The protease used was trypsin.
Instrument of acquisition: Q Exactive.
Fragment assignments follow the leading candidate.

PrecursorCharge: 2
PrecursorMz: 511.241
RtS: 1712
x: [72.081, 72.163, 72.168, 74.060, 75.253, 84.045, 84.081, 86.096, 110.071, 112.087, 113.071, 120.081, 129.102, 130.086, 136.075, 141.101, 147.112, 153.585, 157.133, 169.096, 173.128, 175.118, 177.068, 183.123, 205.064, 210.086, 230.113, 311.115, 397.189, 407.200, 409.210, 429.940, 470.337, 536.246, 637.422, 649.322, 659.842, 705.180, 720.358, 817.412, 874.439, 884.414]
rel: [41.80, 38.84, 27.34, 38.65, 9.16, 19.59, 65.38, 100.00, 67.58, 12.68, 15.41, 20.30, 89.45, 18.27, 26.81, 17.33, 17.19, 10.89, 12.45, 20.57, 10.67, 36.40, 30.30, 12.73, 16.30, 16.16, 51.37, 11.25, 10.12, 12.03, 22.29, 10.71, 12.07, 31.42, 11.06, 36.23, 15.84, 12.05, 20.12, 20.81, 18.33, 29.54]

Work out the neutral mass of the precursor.
With 1.00728 as the proton mass, (m/z − 1.00728) × 2 = 1020.467 Da.

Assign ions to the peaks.
175.118 y1 +R | 407.200 y3 +TM | 536.246 y4 +E | 649.322 y5 +L | 720.358 y6 +A | 817.412 y7 +P | 409.210 y7(2+) | 874.439 y8 +G | 205.064 b2 +M(+15.99)G | 177.068 a2 | 74.060 immonium T | 84.045 immonium E-H2O | 86.096 immonium L/I | 112.087 immonium R-NH3

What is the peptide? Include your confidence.
M(+15.99)GPALETMR (almost certain)

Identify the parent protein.
O-methyltransferase MdmC (mdmC, A0A0K2G8R7), residues 116 to 124.

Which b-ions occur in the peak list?
b2.

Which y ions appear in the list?
y1, y3, y4, y5, y6, y7 and y8.

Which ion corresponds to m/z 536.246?
Ion y4 is the peak at m/z 536.246: the last 4 residues (ETMR), charge 1+.